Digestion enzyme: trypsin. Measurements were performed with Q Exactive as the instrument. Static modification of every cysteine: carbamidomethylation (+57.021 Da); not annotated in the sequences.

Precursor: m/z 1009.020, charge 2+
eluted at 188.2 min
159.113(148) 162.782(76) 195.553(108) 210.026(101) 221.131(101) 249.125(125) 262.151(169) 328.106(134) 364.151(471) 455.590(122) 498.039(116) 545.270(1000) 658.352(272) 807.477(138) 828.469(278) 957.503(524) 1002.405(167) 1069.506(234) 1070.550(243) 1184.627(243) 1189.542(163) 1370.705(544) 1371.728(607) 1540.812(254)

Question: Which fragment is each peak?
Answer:
262.151	y2 +SR
545.270	y5 +PGE
658.352	y6 +L
957.503	y9 +EGI
1184.627	y11 +NL
1370.705	y12 +W
1540.812	y14 +GI
249.125	b2 +TF
364.151	b3 +D
221.131	a2

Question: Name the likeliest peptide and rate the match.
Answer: TFDIGIWNLEGILPGESR (confidence 99%)